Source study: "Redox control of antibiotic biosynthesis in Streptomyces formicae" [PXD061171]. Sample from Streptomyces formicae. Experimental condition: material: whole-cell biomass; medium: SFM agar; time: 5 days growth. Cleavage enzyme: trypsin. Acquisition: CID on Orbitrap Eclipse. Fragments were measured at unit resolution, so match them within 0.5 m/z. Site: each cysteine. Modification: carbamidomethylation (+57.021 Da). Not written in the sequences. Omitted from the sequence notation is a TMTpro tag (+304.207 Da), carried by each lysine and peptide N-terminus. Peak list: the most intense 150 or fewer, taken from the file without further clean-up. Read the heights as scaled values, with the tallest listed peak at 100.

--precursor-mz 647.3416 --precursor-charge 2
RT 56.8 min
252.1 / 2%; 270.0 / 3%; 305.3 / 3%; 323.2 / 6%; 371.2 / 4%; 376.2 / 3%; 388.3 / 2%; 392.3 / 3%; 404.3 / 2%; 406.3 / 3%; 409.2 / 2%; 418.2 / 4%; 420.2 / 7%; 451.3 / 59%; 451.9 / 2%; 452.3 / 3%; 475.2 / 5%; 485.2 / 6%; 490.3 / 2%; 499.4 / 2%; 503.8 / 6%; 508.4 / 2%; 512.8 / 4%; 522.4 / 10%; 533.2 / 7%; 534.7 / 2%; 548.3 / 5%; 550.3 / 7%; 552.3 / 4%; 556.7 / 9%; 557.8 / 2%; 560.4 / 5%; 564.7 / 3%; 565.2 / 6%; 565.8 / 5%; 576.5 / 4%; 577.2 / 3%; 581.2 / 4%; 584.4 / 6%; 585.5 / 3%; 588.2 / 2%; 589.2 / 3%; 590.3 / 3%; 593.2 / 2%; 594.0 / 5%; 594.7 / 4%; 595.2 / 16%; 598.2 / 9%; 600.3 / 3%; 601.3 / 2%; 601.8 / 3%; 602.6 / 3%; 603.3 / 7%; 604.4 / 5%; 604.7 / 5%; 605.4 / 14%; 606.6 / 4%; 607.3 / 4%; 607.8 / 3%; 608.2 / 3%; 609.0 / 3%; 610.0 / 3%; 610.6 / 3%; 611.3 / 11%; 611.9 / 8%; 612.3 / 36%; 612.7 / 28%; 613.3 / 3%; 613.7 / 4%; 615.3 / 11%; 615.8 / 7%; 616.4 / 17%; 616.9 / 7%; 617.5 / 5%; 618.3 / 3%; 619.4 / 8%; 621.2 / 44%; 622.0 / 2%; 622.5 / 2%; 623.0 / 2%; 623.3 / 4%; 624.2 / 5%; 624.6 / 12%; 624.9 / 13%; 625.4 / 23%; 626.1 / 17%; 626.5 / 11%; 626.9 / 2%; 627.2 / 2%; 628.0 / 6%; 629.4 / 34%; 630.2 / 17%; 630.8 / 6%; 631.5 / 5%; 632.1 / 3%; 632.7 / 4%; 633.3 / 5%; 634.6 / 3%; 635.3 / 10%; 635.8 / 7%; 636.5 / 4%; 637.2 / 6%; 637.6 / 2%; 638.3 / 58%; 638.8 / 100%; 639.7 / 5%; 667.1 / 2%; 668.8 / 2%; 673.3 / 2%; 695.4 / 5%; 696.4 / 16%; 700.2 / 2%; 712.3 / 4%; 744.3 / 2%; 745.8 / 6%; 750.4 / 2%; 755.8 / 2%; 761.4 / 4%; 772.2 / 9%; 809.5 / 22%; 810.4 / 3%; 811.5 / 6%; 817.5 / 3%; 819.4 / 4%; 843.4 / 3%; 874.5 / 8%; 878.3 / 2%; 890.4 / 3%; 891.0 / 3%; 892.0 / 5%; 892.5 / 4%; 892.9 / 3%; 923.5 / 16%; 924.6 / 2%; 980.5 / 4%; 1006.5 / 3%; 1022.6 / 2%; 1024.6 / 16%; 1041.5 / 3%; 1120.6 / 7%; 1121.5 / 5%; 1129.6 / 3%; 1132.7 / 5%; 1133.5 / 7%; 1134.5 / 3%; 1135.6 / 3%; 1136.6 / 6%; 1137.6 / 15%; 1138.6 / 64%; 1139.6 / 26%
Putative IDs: {"DIYLNTNH": 0.99}
Calculated mass: 1292.6686 Da | Precursor error: +0.1 ppm | Intensity explained: 26% | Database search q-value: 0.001 | Species: Streptomyces formicae | Neutral mass: 1292.669 Da | Peptide ends: one end was not made by the enzyme
Fragment ions:
- 270.0: y2 +NH
- 371.2: y3 +T
- 485.2: y4 +N
- 598.2: y5 +L
- 761.4: y6 +Y
- 874.5: y7 +I
- 420.2: b1 +D
- 696.4: b3 +IY
- 809.5: b4 +L
- 923.5: b5 +N
- 1024.6: b6 +T
- 1138.6: b7 +N
- 1006.5: b6-H2O
- 392.3: a1
- 638.8: precursor-H2O++
- 810.4: b4 isotope
- 924.6: b5 isotope
- 1139.6: b7 isotope